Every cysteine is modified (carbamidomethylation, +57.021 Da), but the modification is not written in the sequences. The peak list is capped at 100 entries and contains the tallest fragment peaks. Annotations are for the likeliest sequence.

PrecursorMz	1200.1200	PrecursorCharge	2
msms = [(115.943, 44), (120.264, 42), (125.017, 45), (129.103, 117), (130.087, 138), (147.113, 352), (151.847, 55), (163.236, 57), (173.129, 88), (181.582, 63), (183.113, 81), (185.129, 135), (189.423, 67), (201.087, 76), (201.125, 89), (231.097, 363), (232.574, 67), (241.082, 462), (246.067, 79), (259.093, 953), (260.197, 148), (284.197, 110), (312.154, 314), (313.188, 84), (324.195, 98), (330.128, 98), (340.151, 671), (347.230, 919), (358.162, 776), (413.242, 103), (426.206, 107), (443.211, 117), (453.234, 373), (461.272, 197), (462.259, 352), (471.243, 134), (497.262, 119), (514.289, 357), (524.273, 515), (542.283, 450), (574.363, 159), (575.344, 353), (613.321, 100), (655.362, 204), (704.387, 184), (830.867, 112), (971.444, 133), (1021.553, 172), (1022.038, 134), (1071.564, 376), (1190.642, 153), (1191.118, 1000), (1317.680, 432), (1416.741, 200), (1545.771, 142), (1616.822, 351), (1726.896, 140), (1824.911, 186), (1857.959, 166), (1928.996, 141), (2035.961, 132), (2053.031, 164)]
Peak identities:
- 147.11: y1
- 260.20: y2
- 347.23: y3
- 462.26: y4
- 575.34: y5
- 704.39: y6
- 1317.68: y11
- 1416.74: y12
- 1545.77: y13
- 1616.82: y14
- 1857.96: y16
- 1929.00: y17
- 1021.55: y18(2+)
- 259.09: b2
- 358.16: b3
- 471.24: b4
- 542.28: b5
- 655.36: b6
- 1824.91: b16
- 2053.03: b18
- 129.10: y1-H2O
- 130.09: y1-NH3
- 241.08: b2-H2O
- 340.15: b3-H2O
- 453.23: b4-H2O
- 524.27: b5-H2O
- 2035.96: b18-NH3
- 231.10: a2
- 514.29: a5
- 1191.12: prec-H2O(2+)
- 173.13: internal SL-CO
- 183.11: internal SL-H2O
- 185.13: internal LA
- 201.09: internal AE
- 201.13: internal SL
- 284.20: internal VLA
- 313.19: internal ALQ
- 413.24: internal EVLA
Assignment: EEVLALQAEVAQREEELN[Deamidated]SLK, 0.99
Matched intensity: 80%
Bond coverage: 15 of 20
Stretches of unproven order: A11-E15

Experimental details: The origin of the sample is Homo sapiens. Digestion enzyme: trypsin. Fragmentation type: HCD.